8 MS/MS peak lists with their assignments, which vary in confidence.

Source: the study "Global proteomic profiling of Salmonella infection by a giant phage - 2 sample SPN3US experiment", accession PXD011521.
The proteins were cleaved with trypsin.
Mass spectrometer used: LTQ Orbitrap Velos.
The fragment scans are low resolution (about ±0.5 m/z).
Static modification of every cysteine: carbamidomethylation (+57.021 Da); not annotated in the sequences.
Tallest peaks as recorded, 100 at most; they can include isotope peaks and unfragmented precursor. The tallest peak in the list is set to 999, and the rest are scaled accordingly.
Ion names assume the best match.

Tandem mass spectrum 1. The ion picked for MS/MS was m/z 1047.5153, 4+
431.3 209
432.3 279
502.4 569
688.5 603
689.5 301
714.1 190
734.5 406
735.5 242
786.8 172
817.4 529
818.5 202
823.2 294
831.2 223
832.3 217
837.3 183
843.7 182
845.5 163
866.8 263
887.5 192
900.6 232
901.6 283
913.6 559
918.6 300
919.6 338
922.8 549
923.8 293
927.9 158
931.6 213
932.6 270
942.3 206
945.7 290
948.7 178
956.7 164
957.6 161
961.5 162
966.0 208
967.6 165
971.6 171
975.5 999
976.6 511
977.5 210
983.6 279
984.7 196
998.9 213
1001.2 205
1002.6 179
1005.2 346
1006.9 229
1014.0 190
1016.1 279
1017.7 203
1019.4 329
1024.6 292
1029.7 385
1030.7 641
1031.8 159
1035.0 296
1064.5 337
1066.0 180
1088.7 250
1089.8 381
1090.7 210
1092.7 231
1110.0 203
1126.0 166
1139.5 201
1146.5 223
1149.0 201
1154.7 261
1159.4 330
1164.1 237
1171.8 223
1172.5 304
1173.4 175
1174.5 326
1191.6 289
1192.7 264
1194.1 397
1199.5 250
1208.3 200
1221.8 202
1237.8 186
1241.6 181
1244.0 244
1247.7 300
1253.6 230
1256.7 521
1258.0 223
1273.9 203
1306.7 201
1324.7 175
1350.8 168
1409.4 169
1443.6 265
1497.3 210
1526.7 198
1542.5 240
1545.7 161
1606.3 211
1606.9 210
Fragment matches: 431.3 y3 | 502.4 y4 | 688.5 y5 | 817.4 y6 | 918.6 y7 | 975.5 y8 | 1088.7 y9 | 1545.7 y13 | 1172.5 y20++ | 1256.7 y33+++ | 1191.6 b11 | 922.8 b17++ | 1443.6 b26++ | 1606.9 b29++ | 689.5 y5 isotope | 818.5 y6 isotope | 976.6 y8 isotope | 1192.7 b11 isotope
Candidate peptides:
1. YADADLNDVTLHSEVSLPFDLLVNQN[Deamidated]LTLGTEWAQQR, less likely
2. YADADLNDVTLHSEVSLPFDLLVNQNLTLGTEWAQQR with an M+1 precursor, less likely
3. YADADLN[Deamidated]DVTLHSEVSLPFDLLVNQNLTLGTEWAQQR, less likely
4. YADADLNDVTLHSEVSLPFDLLVNQ[Deamidated]NLTLGTEWAQQR, less likely
Precursor neutral mass: 4186.032 Da

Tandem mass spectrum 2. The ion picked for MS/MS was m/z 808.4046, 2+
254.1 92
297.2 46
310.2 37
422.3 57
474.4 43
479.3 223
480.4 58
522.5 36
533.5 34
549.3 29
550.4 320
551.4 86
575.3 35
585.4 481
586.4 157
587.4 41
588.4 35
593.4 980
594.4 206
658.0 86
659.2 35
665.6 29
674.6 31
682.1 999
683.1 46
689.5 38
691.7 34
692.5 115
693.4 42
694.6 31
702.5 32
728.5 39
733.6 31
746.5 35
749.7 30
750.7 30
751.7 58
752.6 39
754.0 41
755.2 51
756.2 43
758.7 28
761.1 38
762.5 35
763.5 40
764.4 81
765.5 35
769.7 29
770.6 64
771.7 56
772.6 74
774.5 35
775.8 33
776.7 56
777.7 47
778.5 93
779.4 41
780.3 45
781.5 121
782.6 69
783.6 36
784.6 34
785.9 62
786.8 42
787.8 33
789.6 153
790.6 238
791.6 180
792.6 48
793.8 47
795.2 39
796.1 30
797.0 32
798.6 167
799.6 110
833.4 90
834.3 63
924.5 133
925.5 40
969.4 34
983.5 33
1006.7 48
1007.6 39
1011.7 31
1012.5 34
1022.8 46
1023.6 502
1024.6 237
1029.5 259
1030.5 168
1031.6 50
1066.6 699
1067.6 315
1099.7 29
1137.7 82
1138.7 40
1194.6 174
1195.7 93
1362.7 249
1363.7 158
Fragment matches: 310.2 y2 | 593.4 y5 | 692.5 y6 | 969.4 y8 | 1066.6 y9 | 1137.7 y10 | 1194.6 y11 | 1362.7 y13 | 682.1 y13++ | 254.1 b2 | 422.3 b4 | 479.3 b5 | 550.4 b6 | 924.5 b9 | 1023.6 b10 | 575.3 y5-H2O | 480.4 b5 isotope | 551.4 b6 isotope | 594.4 y5 isotope | 693.4 y6 isotope | 925.5 b9 isotope | 1024.6 b10 isotope | 1067.6 y9 isotope | 1138.7 y10 isotope | 1195.7 y11 isotope | 1363.7 y13 isotope
Candidate peptides:
1. [Delta:H(2)C(2)]-INPAGAPNYVPGEYK, highly likely
PTMs: an acetaldehyde adduct on the N-terminus; Precursor mass error: -5.9 ppm; Backbone bonds with an ion: 8 of 14; Precursor neutral mass: 1614.795 Da; Stretches of unproven order: I1-N2, P3-A4, N8-Y9, P11-E13, Y14-K15

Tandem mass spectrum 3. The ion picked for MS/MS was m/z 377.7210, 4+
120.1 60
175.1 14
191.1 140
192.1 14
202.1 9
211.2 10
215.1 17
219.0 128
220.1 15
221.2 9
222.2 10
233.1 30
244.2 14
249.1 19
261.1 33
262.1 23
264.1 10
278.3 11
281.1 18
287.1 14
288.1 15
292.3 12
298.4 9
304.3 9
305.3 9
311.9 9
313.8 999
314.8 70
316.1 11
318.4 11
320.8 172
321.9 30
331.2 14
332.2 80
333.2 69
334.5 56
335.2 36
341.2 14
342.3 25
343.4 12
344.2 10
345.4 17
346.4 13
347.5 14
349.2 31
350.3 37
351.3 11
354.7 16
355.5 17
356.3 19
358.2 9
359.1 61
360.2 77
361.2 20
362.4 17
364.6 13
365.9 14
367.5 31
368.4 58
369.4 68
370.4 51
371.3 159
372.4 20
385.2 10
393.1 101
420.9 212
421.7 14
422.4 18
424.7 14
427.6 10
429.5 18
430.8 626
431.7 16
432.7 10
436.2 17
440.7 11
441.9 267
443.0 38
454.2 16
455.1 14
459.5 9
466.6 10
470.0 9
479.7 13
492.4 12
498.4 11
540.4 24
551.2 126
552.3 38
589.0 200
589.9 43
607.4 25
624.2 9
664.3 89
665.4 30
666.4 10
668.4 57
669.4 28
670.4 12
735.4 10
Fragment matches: 371.3 y3 | 313.8 y5++ | 540.4 y10++ | 589.0 y11++ | 430.8 y12+++ | 219.0 b2 | 332.2 b3 | 441.9 b9++ | 668.4 b7-H2O | 191.1 a2 | 393.1 y11+++ or b8++ | 120.1 immonium F | 372.4 y3 isotope | 669.4 b7-H2O isotope
Candidate peptides:
1. AFLPGSLVD[Dehydrated]VRPVR, more likely than not
2. AFLPGS[Dehydrated]LVDVRPVR, less likely
Too few site-determining ions to place the modification firmly.
Precursor neutral mass: 1506.855 Da

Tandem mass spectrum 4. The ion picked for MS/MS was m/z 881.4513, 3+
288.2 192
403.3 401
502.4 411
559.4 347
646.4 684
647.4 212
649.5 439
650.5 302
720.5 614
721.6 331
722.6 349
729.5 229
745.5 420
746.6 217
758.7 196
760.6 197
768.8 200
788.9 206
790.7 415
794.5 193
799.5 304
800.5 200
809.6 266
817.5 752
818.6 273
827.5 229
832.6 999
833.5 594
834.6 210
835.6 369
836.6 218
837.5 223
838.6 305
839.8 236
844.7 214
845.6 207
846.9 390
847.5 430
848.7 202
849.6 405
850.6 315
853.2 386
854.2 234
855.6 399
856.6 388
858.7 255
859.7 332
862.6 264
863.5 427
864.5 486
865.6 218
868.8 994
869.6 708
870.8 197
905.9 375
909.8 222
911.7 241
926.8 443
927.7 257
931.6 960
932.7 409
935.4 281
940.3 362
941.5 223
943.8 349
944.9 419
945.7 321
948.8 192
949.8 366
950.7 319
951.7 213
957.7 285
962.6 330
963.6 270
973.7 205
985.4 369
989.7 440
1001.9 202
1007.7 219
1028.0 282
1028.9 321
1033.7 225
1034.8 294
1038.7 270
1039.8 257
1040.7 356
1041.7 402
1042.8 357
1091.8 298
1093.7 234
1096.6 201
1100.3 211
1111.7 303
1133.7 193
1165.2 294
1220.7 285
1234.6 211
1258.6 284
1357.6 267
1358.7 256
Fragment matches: 288.2 y2 | 559.4 y5 | 646.4 y6 | 745.5 y7 | 832.6 y8 | 931.6 y9 | 827.5 y16++ | 935.4 y18++ | 985.4 y19++ | 1034.8 y20++ | 1091.8 y21++ | 1165.2 y22++ | 859.7 b8 | 720.5 b13++ | 799.5 b15++ | 905.9 b17++ | 647.4 y6 isotope | 746.6 y7 isotope | 833.5 y8 isotope | 932.7 y9 isotope
Candidate peptides:
1. IAQFNVVSEAHNEGTIVSVSDGVIR with an M+1 precursor, more likely than not
2. IAQ[Deamidated]FNVVSEAHNEGTIVSVSDGVIR, less likely
3. IAQFN[Deamidated]VVSEAHNEGTIVSVSDGVIR, less likely
Precursor neutral mass: 2641.332 Da (M+1 peak)

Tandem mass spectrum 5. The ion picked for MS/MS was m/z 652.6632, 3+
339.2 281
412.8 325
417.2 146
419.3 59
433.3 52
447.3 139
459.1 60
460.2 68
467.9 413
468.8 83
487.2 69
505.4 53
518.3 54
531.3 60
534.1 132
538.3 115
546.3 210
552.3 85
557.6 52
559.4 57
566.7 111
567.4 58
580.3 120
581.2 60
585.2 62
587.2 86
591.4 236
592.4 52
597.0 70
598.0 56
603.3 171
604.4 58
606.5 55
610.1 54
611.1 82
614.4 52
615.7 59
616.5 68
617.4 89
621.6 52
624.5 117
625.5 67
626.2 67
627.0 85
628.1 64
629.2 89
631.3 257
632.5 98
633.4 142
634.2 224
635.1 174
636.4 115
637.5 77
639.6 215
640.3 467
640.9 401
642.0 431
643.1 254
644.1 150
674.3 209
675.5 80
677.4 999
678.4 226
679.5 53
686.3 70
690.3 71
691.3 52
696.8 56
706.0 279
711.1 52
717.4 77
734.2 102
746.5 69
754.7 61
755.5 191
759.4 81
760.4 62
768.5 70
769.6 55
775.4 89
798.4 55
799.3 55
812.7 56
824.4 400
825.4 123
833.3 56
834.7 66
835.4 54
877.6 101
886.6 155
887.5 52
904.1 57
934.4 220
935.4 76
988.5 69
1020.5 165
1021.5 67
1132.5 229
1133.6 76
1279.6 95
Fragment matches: 417.2 y3 | 580.3 y4 | 677.4 y5 | 339.2 y5++ | 824.4 y6 | 412.8 y6++ | 505.4 y8++ | 534.1 y9++ | 591.4 y10++ | 642.0 y11++ | 706.0 y12++ | 755.5 y13++ | 886.6 y15++ | 447.3 b4 | 546.3 b5 | 674.3 b6 | 775.4 b7 | 1132.5 b11 | 566.7 b11++ | 1279.6 b12 | 640.3 b12++ | 877.6 y15-H2O++ | 631.3 b12-H2O++ | 518.3 a5 | 581.2 y4 isotope | 675.5 b6 isotope | 678.4 y5 isotope | 825.4 y6 isotope | 1133.6 b11 isotope
Candidate peptides:
1. IAYVVQTN[Deamidated]GGQFPYELR, highly likely
PTMs: deamidation on N8; Precursor mass error: -5.7 ppm; Backbone bonds with an ion: 11 of 16; Precursor neutral mass: 1954.968 Da; Stretches of unproven order: I1-A2, Y3-V4, G10-Q11, E15-R17

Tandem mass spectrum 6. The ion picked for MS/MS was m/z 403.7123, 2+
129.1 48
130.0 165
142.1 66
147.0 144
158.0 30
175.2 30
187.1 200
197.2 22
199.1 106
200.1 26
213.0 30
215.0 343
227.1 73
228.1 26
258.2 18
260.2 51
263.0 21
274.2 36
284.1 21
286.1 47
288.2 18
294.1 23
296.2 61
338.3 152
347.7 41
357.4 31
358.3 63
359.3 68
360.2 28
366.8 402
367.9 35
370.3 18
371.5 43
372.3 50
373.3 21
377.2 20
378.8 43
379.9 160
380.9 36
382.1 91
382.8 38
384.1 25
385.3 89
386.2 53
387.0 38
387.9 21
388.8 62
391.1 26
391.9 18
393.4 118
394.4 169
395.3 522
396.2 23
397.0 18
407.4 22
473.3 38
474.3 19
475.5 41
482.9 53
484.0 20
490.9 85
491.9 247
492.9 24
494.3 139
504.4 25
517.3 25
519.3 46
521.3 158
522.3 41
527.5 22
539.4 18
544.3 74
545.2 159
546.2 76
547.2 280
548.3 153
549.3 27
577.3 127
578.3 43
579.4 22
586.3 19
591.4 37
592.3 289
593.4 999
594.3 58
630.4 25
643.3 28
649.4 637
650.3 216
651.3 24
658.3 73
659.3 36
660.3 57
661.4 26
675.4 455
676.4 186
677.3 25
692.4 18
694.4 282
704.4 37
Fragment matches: 147.0 y1 | 260.2 y2 | 521.3 y4 | 592.3 y5 | 649.4 y6 | 158.0 b1 | 215.0 b2 | 286.1 b3 | 547.2 b5 | 660.3 b6 | 129.1 y1-H2O | 382.1 b4-H2O | 643.3 b6-NH3 | 187.1 a2 | 258.2 a3 | 130.0 a1 or y1-NH3 | 522.3 y4 isotope | 650.3 y6 isotope | 661.4 b6 isotope
Candidate peptides:
1. [Delta:H(2)C(2)]-MGANFLK, more likely than not
Precursor neutral mass: 805.410 Da

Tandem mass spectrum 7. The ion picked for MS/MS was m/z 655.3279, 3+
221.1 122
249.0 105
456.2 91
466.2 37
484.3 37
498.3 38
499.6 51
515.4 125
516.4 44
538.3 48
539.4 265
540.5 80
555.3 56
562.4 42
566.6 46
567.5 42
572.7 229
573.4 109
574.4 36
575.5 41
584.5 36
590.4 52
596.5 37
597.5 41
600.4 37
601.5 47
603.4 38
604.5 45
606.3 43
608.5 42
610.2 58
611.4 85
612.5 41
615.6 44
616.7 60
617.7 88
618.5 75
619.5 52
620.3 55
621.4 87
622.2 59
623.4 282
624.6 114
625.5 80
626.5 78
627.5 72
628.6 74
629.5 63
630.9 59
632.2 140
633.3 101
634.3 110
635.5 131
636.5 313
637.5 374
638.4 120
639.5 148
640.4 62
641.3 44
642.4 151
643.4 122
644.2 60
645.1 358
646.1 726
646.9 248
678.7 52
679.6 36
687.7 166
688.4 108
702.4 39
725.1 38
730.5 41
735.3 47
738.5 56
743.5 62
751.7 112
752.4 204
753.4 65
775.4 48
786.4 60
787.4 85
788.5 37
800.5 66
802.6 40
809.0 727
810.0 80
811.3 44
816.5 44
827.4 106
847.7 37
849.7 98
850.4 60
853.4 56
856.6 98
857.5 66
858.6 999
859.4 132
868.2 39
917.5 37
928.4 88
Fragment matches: 573.4 y5 | 816.5 y7 | 515.4 y9++ | 809.0 y14++ | 858.6 y15++ | 249.0 b2 | 590.4 b5 | 632.2 b11++ | 221.1 a2 | 572.7 y10++ or y15+++ | 623.4 y11++ or b11-H2O++ | 574.4 y5 isotope
Candidate peptides:
1. TFVNQETN[Deamidated]GRDQLALTR, highly likely
PTMs: deamidation on N8; Precursor mass error: -7.1 ppm; Backbone bonds with an ion: 7 of 16; Precursor neutral mass: 1962.962 Da; Stretches of unproven order: T1-F2, N4-Q5, E6-N8, G9-R10, L13-R17

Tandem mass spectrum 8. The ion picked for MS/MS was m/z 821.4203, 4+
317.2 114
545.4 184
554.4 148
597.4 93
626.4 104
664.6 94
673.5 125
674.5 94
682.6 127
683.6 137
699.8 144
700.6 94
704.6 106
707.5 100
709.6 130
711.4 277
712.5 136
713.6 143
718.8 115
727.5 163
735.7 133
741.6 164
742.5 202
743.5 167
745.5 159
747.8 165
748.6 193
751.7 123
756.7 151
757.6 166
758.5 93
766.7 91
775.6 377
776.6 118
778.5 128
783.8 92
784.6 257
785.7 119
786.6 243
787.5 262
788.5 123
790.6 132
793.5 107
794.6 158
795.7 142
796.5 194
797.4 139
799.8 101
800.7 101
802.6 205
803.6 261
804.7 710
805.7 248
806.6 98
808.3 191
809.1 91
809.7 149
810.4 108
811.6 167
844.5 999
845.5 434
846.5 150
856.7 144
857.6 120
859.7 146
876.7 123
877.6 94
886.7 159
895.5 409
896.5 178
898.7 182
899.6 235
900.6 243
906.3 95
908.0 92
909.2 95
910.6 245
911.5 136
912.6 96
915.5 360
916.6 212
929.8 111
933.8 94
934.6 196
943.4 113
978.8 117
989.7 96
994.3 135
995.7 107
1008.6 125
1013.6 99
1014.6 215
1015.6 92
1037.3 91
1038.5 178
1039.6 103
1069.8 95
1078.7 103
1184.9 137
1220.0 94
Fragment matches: 317.2 y3 | 545.4 y5 | 673.5 y6 | 787.5 y7 | 844.5 y8 | 915.5 y9 | 1014.6 y10 | 1037.3 y21++ | 554.4 b5 | 682.6 b6 | 811.6 b7 | 910.6 b8 | 908.0 b17++ | 1078.7 b21++ | 1184.9 b23++ | 793.5 b7-H2O | 788.5 y7 isotope | 845.5 y8 isotope | 911.5 b8 isotope | 916.6 y9 isotope | 1015.6 y10 isotope
Candidate peptides:
1. LLDIVQEVQN[Deamidated]GSESISTAAAQIVAGNQDLAAR, more likely than not
2. LLDIVQEVQNGSESISTAAAQ[Deamidated]IVAGNQDLAAR, less likely
3. LLDIVQEVQ[Deamidated]NGSESISTAAAQIVAGNQDLAAR, less likely
Precursor neutral mass: 3281.652 Da